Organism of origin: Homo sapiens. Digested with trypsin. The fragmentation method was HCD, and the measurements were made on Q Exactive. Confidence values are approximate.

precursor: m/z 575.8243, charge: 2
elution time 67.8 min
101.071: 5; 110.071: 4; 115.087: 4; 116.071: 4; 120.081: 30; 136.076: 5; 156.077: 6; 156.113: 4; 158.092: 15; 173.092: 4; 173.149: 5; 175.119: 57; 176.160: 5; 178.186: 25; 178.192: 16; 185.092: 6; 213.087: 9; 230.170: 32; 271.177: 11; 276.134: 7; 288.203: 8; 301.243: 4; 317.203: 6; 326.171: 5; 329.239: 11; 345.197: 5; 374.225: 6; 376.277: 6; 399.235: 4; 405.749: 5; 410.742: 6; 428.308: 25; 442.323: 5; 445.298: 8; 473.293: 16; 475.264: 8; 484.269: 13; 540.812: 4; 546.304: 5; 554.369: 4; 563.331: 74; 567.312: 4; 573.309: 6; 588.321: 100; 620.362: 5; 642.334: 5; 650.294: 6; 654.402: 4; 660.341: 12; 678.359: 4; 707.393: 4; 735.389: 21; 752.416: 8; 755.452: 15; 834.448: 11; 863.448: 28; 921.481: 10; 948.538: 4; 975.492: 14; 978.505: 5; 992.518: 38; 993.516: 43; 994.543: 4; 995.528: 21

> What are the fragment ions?
y1 at 175.119, y2 at 288.203, y4 at 563.331, y5 at 678.359, y7 at 834.448, b1 at 317.203, b2 at 374.225, b3 at 473.293, b4 at 588.321, b5 at 735.389, b6 at 863.448, y1-NH3 at 158.092, y2-NH3 at 271.177, y3-NH3 at 399.235, y4-NH3 at 546.304, y5-H2O at 660.341, a3 at 445.298, a5 at 707.393, parent-NH3^2 at 567.312, int FQ at 276.134, imm Q at 101.071, imm F at 120.081, whole tag at 230.170

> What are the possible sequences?
(tmt)-SGVDFQLR
Estimated confidence: confident, 99%

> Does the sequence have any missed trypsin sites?
Missed cleavages: none.

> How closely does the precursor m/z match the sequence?
The theoretical m/z is 575.8245, which gives an error of -0.4 ppm.